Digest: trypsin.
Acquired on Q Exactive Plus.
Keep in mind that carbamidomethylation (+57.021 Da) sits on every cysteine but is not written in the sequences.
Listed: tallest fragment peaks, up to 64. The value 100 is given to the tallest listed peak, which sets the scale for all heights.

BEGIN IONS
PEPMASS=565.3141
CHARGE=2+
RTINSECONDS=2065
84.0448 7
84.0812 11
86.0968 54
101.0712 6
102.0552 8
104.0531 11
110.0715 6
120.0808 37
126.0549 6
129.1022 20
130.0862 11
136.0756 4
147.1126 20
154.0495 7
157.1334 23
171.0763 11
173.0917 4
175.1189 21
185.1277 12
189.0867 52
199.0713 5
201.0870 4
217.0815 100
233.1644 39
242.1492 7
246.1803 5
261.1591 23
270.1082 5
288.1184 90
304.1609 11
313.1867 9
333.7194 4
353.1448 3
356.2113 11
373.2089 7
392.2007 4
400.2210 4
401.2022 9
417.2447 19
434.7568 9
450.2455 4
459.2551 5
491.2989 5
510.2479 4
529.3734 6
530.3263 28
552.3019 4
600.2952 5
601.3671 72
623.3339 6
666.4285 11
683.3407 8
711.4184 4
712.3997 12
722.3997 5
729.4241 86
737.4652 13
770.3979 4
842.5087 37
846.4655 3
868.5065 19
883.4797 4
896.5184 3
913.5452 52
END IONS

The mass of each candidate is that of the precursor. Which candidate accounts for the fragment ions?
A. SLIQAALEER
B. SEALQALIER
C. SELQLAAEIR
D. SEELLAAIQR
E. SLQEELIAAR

B. Matches (b and y ions) = 2 for A, 12 for B, 4 for C, 3 for D and 1 for E.

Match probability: 0.99
Labelled peaks: y1+ = 175.1189 | y2+ = 304.1609 | y3+ = 417.2447 | y4+ = 530.3263 | y5+ = 601.3671 | y6+ = 729.4241 | y7+ = 842.5087 | y8+ = 913.5452 | b2+ = 217.0815 | b3+ = 288.1184 | b4+ = 401.2022 | b6+ = 600.2952 | y3-NH3+ = 400.2210 | y6-H2O+ = 711.4184 | y6-NH3+ = 712.3997 | y6-H2O++ = 356.2113 | y8-NH3+ = 896.5184 | b2-H2O+ = 199.0713 | b3-H2O+ = 270.1082 | a2+ = 189.0867 | a4+ = 373.2089 | int AL-CO = 157.1334 | int EA-CO = 173.0917 | int AL = 185.1277 | int EA = 201.0870 | int LQ = 242.1492 | int ALQ = 313.1867 | Imm-E-H2O = 84.0448 | Imm-L/I = 86.0968 | Imm-Q = 101.0712 | Imm-E = 102.0552